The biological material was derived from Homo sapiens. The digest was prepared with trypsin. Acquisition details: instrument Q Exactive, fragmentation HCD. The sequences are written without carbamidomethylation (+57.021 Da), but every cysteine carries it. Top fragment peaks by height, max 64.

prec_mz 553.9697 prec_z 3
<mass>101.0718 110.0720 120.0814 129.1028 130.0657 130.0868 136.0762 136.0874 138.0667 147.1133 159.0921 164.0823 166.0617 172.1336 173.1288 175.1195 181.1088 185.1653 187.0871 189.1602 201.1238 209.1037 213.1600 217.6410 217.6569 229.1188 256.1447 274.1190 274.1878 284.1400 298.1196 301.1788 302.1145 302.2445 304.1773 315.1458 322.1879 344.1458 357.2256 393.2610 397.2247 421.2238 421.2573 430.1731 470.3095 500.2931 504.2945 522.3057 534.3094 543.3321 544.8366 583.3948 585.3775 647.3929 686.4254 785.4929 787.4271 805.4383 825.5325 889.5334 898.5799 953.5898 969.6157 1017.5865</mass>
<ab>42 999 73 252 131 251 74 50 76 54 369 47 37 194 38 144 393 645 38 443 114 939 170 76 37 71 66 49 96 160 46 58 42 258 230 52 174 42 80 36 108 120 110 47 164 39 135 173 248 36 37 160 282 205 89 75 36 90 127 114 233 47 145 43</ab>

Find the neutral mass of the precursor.
Multiplying (m/z − 1.00728) by 3 gives a neutral mass of 1658.887 Da.

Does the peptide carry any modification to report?
Yes, list a diglycine remnant of ubiquitin on K7 and oxidation on M10.

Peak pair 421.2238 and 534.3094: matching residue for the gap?
The observed gap, 113.0856, agrees with the residue mass of leucine or isoleucine (L/I), 113.0841.

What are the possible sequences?
IVEDWQK[GG]ILM[Oxidation]VR
Match confidence: 99%
Other candidates: none found

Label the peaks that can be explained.
- imm(Q), 101.07
- imm(W), 159.09
- y1, 175.12
- a2, 185.17
- b2, 213.16
- y2, 274.19
- int(VED), 344.15
- y3-CH4SO, 357.23
- y3, 421.22
- int(DWQ), 430.17
- y4-CH4SO, 470.31
- y4, 534.31
- y5-CH4SO, 583.39
- y5, 647.39
- y6-CH4SO, 825.53
- y6, 889.53
- y7-CH4SO, 953.59
- y7, 1017.59